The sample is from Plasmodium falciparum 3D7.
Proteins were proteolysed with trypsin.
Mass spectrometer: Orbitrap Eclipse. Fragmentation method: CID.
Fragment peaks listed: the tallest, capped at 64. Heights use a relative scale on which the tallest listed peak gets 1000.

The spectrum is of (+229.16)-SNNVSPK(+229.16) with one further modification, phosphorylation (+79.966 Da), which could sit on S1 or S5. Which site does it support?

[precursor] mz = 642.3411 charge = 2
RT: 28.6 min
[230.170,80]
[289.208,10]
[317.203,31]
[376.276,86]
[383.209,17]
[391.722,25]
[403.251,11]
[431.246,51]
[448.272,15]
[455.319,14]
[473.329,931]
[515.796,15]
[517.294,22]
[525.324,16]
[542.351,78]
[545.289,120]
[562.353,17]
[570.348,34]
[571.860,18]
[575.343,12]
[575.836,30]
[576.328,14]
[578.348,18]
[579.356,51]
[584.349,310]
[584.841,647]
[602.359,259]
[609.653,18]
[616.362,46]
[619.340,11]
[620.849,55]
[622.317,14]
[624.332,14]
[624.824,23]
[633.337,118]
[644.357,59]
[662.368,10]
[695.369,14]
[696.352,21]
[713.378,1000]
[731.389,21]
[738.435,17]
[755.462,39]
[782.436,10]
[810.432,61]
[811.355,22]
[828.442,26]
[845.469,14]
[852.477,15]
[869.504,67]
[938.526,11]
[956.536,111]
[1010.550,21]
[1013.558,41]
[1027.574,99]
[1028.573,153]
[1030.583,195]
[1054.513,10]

Putting the modification on S5 matches b2 at 431.246, b3 at 545.289 and b4 at 644.357; putting it on S1 does not. It sits on S5: (+229.16)-SNNVS(+79.97)PK(+229.16).

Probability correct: 0.99
Marked peaks: 230.170 (cleaved tag) | 289.208 (a1) | 317.203 (b1) | 376.276 (y1) | 403.251 (a2) | 431.246 (b2) | 455.319 (y2-H2O) | 473.329 (y2) | 517.294 (a3) | 542.351 (y3-H3PO4) | 545.289 (b3) | 616.362 (a4) | 622.317 (y3-H2O) | 633.337 (parent-H2O^2) | 644.357 (b4) | 713.378 (b5-H3PO4) | 755.462 (y5-H3PO4) | 810.432 (b6-H3PO4) | 811.355 (b5) | 869.504 (y6-H3PO4)